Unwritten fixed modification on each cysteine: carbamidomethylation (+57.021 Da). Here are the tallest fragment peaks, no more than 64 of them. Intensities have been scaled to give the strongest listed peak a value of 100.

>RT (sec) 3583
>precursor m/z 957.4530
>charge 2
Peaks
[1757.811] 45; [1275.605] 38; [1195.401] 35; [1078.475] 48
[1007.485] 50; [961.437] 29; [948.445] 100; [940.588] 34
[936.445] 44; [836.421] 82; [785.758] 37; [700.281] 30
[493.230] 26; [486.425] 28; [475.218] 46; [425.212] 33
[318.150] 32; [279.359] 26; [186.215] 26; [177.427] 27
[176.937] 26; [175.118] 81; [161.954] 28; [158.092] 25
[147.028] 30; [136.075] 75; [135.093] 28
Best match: (+42.01)-SYTVEERGNPNSLSYR
Confidence in the match: 90%
Other possibilities: -
Elemental formula: C81H124N24O30 | Theoretical neutral mass: 1912.8915 Da | Mass error: -0.0 ppm | Share of listed intensity explained: 55% | Backbone bonds with an ion: 5 of 15 | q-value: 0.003 | Protein: inorganic diphosphatase (PPA1, A0A671XX14) | Protein positions: 2-17
Assigned peaks: imm Y at 136.075; y(1)-NH3 at 158.092; y(1) at 175.118; y(3) at 425.212; b(4)-H2O at 475.218; b(4) at 493.230; y(7) at 836.421; p-H2O 2+ at 948.445; y(9) at 1007.485; b(9) at 1078.475; y(11)-NH3 at 1275.605

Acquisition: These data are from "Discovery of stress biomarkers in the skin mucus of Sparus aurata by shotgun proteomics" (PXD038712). The sample material stems from Sparus aurata. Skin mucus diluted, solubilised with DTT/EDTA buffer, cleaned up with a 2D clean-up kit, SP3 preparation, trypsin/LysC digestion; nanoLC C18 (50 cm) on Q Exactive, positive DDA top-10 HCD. The sample: material: skin mucus; treatment: hypoxia. Cleaved with trypsin. Measurements were performed with Q Exactive as the instrument.